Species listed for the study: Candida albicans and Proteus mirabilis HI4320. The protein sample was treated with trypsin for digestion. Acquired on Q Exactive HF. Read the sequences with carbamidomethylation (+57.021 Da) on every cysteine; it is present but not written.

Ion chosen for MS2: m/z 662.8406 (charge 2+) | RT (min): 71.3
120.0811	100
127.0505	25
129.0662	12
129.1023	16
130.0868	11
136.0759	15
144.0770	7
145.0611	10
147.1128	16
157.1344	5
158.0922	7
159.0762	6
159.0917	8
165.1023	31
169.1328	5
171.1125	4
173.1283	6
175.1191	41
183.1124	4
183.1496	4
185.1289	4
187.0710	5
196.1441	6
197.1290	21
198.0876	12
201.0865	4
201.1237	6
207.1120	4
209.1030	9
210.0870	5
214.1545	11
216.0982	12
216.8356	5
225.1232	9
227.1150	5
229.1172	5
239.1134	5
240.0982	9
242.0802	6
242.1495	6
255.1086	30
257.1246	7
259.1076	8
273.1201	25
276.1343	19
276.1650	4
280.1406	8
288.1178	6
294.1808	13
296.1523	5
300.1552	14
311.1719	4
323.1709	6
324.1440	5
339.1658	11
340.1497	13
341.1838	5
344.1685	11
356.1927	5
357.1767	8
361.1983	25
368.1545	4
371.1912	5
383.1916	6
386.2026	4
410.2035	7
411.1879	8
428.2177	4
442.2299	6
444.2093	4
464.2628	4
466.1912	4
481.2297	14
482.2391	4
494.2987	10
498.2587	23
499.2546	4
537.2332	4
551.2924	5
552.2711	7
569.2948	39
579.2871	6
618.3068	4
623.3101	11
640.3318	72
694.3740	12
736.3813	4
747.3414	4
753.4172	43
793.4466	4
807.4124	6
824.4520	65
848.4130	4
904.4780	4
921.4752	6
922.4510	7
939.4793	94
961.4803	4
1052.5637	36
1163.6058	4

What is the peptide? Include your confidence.
GSQLDALAAHWR
Confidence: almost certain, 99%

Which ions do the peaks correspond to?
b2-H2O 127.0505
b2 145.0611
int AL-CO 157.1344
y1-NH3 158.0922
int DA-CO 159.0762
Imm-W 159.0917
y1 175.1191
int AL 185.1289
int DA 187.0710
int SQ-H2O 198.0876
int LD-CO 201.1237
int AH 209.1030
int QL-CO 214.1545
int SQ 216.0982
int LD 229.1172
int QL 242.1495
b3-H2O 255.1086
b3 273.1201
int AAH 280.1406
int HW-CO 296.1523
int LDA 300.1552
int HW 324.1440
y2-NH3 344.1685
int QLD 357.1767
y2 361.1983
int DALA 371.1912
b4 386.2026
int QLDA 428.2177
int SQLD 444.2093
y3-NH3 481.2297
y3 498.2587
y4-NH3 552.2711
y4 569.2948
y5-NH3 623.3101
y5 640.3318
y6 753.4172
y7 824.4520
y8-H2O 921.4752
y8-NH3 922.4510
y8 939.4793
y9 1052.5637
y10-NH3 1163.6058